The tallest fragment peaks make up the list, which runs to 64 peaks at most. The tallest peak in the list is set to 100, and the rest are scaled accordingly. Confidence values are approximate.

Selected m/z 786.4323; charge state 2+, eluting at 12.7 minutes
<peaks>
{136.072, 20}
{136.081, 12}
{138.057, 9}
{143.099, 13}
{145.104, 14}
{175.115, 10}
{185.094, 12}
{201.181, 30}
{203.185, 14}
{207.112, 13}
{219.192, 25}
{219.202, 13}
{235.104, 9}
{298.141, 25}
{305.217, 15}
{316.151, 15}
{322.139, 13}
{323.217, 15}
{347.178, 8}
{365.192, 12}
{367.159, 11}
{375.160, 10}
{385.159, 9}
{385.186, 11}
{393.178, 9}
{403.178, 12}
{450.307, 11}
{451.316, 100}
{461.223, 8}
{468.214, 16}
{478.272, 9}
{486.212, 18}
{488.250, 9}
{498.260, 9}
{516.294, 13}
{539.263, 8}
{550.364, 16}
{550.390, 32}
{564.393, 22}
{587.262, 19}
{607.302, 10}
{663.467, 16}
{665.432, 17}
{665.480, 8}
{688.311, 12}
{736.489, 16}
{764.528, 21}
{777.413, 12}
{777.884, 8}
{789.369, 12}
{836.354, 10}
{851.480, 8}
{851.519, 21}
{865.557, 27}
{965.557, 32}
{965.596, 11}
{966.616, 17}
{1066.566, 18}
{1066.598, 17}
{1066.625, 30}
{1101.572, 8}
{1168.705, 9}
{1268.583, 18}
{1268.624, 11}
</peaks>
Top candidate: YASALTNDATIK(itraq8)
Confidence in the match: confident, 99%
Formula: C62[13C]7H114N17[15N]O23
Precursor mass error: -0.6 ppm
Explained intensity: 29%
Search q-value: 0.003
Measured neutral mass: 1570.850 Da
Order not shown by the fragments: Y1-A2, A9-T10
Identified fragments:
- 451.316: y1
- 965.557: y6
- 564.393: y2
- 851.519: y5
- 1066.598: y7
- 736.489: y4
- 207.112: a2
- 322.139: b3
- 777.413: prec-H2O++
- 375.160: b4-H2O
- 607.302: b6
- 235.104: b2
- 393.178: b4
- 488.250: b5-H2O

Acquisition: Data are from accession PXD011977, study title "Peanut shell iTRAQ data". The sample was taken from Arachis hypogaea. The sample: run type: fraction series; material: shell; extract: high-pH reversed-phase peptide fraction; itraq channels: mixed treatment conditions. The digesting enzyme was trypsin. Measurements were performed with TripleTOF 5600 as the instrument.